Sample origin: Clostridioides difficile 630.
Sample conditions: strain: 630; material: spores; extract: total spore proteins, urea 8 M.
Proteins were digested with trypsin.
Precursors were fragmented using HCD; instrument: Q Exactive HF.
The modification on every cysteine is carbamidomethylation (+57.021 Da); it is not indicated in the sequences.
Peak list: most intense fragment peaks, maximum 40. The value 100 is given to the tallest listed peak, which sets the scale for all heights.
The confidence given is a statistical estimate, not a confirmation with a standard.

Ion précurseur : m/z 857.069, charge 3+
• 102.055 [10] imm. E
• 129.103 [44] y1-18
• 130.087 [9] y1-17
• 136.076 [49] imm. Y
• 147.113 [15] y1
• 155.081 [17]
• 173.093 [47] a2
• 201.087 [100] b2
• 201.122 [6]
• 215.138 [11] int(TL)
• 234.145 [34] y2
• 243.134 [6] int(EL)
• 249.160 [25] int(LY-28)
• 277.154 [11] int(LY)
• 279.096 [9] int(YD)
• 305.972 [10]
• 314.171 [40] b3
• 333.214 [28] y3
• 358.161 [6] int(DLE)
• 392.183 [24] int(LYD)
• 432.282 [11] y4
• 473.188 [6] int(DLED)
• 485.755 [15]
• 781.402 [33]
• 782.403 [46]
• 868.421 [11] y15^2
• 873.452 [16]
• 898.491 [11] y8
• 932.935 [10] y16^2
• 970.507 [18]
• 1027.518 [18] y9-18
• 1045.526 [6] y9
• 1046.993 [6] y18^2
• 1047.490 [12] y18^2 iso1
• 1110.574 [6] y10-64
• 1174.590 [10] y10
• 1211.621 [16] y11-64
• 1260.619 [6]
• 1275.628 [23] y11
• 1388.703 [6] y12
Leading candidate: AELYDLEDMTLTEM(+15.99)HDTLVVSK
Confidence: 0.99
Elemental formula: C110H177N25O41S2; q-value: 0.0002; Source protein: Anaerobic nitric oxide reductase flavorubredoxin (FlRd) (FlavoRb) (norV, Q18B19); Neutral mass: 2568.185 Da; Stretches of unproven order: A1-E2, D5-L6, D8-T10, H15-L18